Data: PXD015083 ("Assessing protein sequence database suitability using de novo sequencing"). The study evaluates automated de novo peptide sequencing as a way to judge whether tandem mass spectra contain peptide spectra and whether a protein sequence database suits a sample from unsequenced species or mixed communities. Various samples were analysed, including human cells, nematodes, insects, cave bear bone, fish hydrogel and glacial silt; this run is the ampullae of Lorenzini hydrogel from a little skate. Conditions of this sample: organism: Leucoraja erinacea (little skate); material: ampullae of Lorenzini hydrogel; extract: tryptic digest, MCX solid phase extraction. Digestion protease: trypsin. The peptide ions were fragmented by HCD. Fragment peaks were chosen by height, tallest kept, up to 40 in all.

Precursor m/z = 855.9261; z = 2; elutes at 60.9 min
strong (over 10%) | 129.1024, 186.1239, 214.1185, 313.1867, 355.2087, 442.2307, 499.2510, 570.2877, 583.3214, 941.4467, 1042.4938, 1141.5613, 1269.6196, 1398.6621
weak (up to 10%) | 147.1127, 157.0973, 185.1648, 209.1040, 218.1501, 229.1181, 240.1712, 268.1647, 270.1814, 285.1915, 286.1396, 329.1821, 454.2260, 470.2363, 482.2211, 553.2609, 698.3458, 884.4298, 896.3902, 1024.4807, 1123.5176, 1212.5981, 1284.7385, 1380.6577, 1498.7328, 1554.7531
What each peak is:
ion	m/z
y1	147.1127
y2	218.1501
y3	355.2087
y4	470.2363
y5	583.3214
y6	698.3458
y7	884.4298
y8	941.4467
y9	1042.4938
y10	1141.5613
y11	1212.5981
y12	1269.6196
y13	1398.6621
y15	1554.7531
b1	157.0973
b2	214.1185
b3	313.1867
b4	442.2307
b5	499.2510
b6	570.2877
y9-18	1024.4807
y13-18	1380.6577
a1	129.1024
a2	186.1239
a3	285.1915
HA internal	209.1040
VE internal	229.1181
GVE internal	286.1396
GAVT internal	329.1821
Candidate sequences:
1. [Carbamidomethyl]-VGVEGAVTGWDLDHAK 0.90
Formula: C75H115N21O25
Calculated mass: 1709.8373 Da
Precursor mass error: +0.2 ppm
Matched intensity: 90%
Protein: Haptoglobin (J7FHC4)
Stretches of unproven order: none